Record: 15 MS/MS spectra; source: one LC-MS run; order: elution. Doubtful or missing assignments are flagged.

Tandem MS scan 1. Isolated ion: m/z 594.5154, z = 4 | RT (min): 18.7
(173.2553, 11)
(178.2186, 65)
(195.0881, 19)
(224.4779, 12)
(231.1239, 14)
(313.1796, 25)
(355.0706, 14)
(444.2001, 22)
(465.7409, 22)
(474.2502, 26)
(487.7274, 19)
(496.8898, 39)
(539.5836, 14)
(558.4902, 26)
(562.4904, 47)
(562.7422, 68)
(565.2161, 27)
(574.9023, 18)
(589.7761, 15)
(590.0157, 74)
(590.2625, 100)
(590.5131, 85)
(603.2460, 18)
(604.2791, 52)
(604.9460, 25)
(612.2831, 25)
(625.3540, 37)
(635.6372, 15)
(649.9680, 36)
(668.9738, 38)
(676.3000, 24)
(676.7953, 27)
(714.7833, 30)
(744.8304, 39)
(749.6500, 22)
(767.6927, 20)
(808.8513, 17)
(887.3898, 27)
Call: unassigned

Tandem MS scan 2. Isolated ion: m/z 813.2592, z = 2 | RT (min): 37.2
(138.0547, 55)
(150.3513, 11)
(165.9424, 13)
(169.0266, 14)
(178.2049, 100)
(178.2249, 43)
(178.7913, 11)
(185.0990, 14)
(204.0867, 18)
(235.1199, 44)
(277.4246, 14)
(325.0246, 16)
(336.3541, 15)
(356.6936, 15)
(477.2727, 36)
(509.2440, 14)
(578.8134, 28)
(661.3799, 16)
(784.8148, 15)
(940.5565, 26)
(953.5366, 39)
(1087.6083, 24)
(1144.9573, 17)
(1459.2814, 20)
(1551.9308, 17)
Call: unknown

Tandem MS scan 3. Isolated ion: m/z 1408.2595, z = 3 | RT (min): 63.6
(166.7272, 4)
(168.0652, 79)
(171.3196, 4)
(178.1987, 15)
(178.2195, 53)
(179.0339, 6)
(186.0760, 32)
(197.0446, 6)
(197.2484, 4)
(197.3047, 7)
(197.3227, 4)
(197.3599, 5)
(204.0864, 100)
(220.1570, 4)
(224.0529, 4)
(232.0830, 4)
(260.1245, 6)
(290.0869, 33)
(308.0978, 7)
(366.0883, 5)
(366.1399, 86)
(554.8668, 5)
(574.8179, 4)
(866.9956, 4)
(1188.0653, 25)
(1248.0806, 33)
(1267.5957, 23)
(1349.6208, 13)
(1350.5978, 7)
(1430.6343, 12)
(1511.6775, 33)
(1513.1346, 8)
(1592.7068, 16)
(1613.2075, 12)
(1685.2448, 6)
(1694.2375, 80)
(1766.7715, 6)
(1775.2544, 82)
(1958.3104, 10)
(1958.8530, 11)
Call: not identified

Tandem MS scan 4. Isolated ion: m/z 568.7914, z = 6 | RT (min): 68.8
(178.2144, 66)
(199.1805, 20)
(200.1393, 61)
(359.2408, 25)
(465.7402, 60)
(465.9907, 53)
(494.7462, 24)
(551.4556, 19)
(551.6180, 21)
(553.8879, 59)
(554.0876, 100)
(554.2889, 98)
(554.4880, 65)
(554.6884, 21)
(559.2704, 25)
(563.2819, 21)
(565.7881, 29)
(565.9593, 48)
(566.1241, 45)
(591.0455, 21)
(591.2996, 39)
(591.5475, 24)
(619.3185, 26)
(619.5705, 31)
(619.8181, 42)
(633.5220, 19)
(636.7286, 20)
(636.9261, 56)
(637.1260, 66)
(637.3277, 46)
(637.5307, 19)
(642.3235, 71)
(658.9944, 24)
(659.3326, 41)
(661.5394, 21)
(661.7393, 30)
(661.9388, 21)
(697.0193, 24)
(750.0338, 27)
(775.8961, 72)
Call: unidentified

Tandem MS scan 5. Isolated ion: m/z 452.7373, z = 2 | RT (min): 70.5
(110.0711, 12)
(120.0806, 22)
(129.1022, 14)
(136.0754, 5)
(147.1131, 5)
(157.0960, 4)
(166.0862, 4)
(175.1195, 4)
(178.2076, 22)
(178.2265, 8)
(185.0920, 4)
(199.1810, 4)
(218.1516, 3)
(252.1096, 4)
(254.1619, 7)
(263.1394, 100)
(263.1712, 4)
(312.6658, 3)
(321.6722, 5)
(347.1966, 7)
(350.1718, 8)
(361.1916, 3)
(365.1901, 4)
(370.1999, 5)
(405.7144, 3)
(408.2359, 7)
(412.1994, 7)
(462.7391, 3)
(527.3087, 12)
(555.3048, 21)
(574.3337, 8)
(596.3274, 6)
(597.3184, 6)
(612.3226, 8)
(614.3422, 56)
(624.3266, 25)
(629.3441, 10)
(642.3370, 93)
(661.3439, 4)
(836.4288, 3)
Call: none found

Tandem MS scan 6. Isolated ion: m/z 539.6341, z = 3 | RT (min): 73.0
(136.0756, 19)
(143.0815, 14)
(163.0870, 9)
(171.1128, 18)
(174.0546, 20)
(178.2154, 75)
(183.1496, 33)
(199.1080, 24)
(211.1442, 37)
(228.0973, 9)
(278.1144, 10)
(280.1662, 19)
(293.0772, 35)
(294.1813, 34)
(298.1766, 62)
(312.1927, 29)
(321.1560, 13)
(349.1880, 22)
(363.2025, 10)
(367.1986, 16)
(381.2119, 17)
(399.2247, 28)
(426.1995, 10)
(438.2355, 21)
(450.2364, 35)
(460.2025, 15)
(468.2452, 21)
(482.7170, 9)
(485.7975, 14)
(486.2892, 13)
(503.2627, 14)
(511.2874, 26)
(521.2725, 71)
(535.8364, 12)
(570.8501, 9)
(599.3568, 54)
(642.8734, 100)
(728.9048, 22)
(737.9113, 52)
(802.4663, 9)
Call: no peptide assigned

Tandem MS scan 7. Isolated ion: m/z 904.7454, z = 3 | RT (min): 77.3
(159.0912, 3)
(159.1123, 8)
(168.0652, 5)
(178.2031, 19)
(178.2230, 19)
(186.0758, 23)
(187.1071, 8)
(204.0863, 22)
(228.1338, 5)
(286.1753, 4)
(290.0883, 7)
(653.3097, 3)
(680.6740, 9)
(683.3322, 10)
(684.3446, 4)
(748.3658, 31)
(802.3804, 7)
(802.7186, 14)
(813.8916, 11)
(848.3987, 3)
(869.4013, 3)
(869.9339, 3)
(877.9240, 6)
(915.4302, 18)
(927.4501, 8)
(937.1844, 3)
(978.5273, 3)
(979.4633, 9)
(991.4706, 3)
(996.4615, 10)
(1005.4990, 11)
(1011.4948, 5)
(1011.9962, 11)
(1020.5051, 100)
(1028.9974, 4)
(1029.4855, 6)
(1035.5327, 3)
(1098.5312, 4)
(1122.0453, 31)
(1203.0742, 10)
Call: not identified

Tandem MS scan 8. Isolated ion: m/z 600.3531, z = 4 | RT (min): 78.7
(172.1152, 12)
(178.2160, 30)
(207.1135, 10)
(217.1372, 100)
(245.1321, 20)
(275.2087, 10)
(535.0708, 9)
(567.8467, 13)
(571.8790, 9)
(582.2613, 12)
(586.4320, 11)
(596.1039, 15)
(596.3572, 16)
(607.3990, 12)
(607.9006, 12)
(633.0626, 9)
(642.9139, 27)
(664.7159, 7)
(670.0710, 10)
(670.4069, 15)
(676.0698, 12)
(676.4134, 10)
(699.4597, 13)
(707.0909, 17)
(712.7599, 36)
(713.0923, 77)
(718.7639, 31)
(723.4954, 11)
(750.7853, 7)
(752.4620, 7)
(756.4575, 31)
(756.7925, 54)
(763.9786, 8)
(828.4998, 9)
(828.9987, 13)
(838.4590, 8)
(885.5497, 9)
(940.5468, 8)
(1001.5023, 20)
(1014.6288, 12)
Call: none found

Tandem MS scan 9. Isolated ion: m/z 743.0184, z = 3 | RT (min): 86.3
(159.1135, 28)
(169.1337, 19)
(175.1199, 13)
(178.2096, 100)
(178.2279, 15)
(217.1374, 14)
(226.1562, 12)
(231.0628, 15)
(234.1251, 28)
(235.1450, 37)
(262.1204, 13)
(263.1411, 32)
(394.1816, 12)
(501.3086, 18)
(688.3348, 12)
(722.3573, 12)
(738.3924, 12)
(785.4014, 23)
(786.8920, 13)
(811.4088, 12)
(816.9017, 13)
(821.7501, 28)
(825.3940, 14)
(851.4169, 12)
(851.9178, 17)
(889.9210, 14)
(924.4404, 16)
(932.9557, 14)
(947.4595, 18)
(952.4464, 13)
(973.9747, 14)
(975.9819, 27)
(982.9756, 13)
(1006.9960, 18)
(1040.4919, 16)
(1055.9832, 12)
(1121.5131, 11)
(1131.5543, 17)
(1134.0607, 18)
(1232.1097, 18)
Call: no peptide assigned

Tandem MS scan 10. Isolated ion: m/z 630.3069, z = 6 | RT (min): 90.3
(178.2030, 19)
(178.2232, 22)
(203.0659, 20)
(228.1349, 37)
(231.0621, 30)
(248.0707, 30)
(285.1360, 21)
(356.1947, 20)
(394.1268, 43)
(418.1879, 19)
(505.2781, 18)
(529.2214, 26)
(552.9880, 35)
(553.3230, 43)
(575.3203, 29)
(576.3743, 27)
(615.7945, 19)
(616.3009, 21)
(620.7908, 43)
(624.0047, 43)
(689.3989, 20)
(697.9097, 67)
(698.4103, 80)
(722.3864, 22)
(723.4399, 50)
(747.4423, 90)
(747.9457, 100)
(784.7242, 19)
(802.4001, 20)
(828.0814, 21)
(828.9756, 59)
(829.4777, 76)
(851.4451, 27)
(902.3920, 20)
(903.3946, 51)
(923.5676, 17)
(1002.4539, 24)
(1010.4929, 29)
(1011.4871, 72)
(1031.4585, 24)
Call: no peptide assigned

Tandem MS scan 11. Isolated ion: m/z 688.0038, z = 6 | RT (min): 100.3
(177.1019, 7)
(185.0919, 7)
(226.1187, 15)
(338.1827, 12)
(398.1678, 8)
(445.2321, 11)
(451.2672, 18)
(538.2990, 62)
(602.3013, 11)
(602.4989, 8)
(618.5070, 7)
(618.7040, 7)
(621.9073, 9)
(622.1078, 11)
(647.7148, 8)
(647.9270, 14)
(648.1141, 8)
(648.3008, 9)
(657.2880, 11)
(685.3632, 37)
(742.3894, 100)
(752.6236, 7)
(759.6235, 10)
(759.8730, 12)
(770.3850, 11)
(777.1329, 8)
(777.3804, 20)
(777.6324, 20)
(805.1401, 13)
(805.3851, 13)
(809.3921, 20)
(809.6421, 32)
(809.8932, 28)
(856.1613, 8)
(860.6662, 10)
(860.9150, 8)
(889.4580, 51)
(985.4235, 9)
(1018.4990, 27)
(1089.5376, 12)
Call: none found

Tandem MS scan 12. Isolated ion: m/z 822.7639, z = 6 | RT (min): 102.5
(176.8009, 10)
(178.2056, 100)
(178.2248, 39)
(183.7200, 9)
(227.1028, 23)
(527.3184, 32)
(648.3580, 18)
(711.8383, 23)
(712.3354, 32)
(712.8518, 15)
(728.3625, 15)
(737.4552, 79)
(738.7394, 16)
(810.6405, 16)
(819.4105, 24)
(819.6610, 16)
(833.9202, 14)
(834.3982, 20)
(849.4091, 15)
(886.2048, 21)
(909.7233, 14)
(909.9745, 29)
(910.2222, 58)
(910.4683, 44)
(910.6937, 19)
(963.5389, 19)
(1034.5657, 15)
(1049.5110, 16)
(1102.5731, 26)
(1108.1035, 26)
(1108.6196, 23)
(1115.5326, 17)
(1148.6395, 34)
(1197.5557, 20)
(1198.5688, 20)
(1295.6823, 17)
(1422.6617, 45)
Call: not identified

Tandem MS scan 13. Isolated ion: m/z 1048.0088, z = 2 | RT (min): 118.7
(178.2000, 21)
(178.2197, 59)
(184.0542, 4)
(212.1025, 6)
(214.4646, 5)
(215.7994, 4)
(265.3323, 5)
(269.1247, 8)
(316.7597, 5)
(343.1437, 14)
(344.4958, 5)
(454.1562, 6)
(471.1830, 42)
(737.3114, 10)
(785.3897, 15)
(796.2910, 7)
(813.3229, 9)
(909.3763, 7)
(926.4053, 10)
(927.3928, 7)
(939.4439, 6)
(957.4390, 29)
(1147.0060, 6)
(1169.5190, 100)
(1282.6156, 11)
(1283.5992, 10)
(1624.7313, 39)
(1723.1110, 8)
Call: none found

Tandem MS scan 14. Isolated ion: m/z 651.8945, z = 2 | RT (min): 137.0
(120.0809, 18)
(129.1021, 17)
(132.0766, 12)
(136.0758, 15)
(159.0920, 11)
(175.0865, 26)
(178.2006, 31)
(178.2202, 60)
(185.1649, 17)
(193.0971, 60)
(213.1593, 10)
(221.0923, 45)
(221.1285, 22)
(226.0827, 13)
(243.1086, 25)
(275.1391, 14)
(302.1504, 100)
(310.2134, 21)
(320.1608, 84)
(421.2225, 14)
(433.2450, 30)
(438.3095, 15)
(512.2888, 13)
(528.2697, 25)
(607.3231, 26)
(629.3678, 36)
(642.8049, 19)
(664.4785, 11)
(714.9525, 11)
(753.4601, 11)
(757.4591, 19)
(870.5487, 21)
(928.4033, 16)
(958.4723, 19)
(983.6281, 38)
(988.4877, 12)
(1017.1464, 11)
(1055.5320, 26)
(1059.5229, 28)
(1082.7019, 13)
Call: KLM(ox)IKQGLLDK - 50%
Peak labels:
y1-H2O 129.1021
b4-CH4SO 438.3095

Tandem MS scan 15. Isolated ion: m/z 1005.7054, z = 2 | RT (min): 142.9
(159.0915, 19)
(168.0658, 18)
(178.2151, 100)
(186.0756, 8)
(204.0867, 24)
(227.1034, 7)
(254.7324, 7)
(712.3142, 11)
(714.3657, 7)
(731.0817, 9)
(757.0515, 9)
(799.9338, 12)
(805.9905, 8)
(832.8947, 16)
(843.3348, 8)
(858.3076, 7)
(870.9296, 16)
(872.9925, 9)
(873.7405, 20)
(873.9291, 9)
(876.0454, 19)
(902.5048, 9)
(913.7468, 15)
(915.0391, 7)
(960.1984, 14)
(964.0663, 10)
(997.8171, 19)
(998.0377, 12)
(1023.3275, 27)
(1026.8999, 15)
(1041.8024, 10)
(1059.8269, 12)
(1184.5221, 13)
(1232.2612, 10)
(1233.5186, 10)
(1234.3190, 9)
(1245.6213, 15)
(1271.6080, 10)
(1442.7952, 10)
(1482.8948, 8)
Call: no peptide assigned

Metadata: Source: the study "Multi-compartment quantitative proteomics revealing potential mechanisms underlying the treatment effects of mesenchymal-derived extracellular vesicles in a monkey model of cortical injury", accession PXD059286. The sample is from Macaca mulatta. The sample: material: depleted plasma; health: cortical injury of primary motor cortex; time: 14 days after injury (before second infusion). Proteolysis was carried out with trypsin. Spectra were acquired by HCD fragmentation; the instrument was Orbitrap Fusion Lumos.